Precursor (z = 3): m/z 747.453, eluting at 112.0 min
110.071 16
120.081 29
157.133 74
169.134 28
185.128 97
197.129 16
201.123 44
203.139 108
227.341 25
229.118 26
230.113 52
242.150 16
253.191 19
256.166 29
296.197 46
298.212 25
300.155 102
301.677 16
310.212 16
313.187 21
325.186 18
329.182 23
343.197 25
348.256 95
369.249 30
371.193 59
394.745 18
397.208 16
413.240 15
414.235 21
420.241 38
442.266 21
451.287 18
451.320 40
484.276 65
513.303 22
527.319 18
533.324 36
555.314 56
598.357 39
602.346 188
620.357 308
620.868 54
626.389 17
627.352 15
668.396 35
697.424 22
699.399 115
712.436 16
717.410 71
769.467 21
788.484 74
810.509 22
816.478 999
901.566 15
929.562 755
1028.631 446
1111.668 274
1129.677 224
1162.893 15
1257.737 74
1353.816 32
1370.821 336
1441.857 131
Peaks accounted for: 169.134 = int PV-CO, 185.128 = y2-H2O, 197.129 = int PV, 201.123 = int LS, 203.139 = y2, 229.118 = int DL, 230.113 = int TQ, 242.150 = int QL, 256.166 = int ALA, 298.212 = y3-H2O, 300.155 = int IAD, 310.212 = int PVI, 313.187 = int QLA, 325.186 = int TQL-H2O, 329.182 = int VTQ, 343.197 = int TQL, 369.249 = int LALA, 371.193 = int AIAD, 413.240 = y4-H2O, 414.235 = int TQLA, 420.241 = b1, 442.266 = int IVTQ, 484.276 = y5-H2O, 533.324 = b2, 602.346 = b3-H2O, 620.357 = b3, 668.396 = y7-H2O, 699.399 = b4-H2O, 717.410 = b4, 788.484 = a5, 816.478 = b5, 901.566 = a6, 929.562 = b6, 1028.631 = b7, 1111.668 = y11, 1129.677 = b8, 1257.737 = b9, 1370.821 = b10, 1441.857 = b11
Putative peptide: [+304.2071]-DLSPVIVTQLALAIADLAL
Chance of being right: 99%
Mods: a TMTpro tag on the N-terminus | Calculated monoisotopic mass: 2239.3364 Da | Bonds covered: 12 of 18 | Protein's organism: Rattus norvegicus

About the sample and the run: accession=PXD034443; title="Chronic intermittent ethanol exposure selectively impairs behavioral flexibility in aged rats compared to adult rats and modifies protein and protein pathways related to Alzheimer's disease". The sample derives from Rattus norvegicus. Sample details: material: hippocampus; time: young adult (8 weeks old at start); tmt mix: ethanol gavage and water gavage rats; fraction: 21. Proteolysis was carried out with trypsin. The instrument used was Q Exactive HF.